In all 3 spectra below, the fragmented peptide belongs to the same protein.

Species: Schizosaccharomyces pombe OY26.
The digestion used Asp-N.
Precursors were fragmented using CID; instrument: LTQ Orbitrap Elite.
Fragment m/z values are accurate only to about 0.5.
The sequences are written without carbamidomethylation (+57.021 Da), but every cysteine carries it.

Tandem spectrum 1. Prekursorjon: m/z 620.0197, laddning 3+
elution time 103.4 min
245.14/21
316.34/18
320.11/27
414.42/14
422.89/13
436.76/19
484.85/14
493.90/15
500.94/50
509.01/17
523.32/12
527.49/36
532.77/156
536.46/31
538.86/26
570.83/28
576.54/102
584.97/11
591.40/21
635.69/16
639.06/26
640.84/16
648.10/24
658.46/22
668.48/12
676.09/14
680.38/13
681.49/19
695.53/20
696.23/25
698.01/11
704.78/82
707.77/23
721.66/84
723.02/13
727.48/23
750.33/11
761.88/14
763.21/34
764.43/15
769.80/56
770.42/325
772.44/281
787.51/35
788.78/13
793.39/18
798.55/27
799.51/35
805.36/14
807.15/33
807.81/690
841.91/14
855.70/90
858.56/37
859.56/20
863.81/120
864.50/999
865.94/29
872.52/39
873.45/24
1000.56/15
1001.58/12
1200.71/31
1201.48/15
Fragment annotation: 245.14 = y2 | 658.46 = y6 | 787.51 = y7 | 858.56 = y8 | 770.42 = y14++ | 320.11 = b3 | 872.52 = b8 | 1000.56 = b9 | 500.94 = b9++ | 536.46 = b10++ | 1200.71 = b11 | 807.81 = b15++ | 576.54 = b16+++ | 527.49 = b10-H2O++ | 798.55 = b15-H2O++ | 532.77 = b15-H2O+++ | 721.66 = y13++ or b13++ | 863.81 = b16++ or y16-NH3++ | 859.56 = y8 iso1 | 873.45 = b8 iso1 | 1001.58 = b9 iso1
Proposed sequence: DGFPRTVVQAEKLTALL
Conf.: secure

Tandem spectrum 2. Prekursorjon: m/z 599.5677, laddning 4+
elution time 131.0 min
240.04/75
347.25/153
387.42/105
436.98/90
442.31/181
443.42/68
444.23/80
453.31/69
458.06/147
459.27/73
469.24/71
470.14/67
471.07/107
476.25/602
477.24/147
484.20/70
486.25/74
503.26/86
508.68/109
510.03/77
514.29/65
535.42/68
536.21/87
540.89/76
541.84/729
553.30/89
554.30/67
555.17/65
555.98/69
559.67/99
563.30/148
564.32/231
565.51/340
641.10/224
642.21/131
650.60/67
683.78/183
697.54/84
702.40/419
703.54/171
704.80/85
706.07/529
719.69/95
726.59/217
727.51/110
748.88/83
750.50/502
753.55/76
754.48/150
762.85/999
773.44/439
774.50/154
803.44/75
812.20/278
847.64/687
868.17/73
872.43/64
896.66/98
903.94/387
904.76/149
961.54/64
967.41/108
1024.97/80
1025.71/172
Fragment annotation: 347.25 = y3 | 476.25 = y4 | 702.40 = y6 | 773.44 = y7 | 387.42 = y7++ | 872.43 = y8 | 436.98 = y8++ | 514.29 = b5 | 967.41 = b9 | 706.07 = b12++ | 762.85 = b13++ | 812.20 = b14++ | 847.64 = b15++ | 903.94 = b16++ | 1024.97 = b18++ | 726.59 = b19+++ | 750.50 = b20+++ | 240.04 = b3-H2O | 753.55 = b13-H2O++ | 486.25 = a5 | 477.24 = y4 iso1 | 703.54 = y6 iso1 | 774.50 = y7 iso1
Proposed sequence: DAAQKPEQVWEQIVAILEKAE
Conf.: secure

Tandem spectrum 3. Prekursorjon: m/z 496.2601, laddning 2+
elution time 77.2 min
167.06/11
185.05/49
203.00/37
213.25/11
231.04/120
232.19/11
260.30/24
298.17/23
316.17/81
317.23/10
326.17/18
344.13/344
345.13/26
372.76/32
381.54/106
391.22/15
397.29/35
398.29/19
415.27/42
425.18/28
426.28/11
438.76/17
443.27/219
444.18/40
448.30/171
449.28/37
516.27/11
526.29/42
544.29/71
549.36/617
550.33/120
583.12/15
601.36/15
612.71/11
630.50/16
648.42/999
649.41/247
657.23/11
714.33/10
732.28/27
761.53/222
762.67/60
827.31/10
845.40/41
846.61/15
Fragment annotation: 260.30 = y2 | 448.30 = y4 | 549.36 = y5 | 648.42 = y6 | 761.53 = y7 | 381.54 = y7++ | 231.04 = b2 | 344.13 = b3 | 443.27 = b4 | 544.29 = b5 | 601.36 = b6 | 732.28 = b7 | 845.40 = b8 | 425.18 = b4-H2O | 526.29 = b5-H2O | 203.00 = a2 | 316.17 = a3 | 415.27 = a4 | 426.28 = b4-H2O iso1 | 444.18 = b4 iso1 | 449.28 = y4 iso1 | 550.33 = y5 iso1 | 649.41 = y6 iso1 | 762.67 = y7 iso1
Proposed sequence: DDIVTGMIK
Conf.: secure

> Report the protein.
Adenylate kinase (adk1, P33075).

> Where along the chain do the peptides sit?
DDIVTGMIK (64-72), DGFPRTVVQAEKLTALL (88-104), DAAQKPEQVWEQIVAILEKAE (200-220).

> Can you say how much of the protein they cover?
47 of its 220 residues (21%).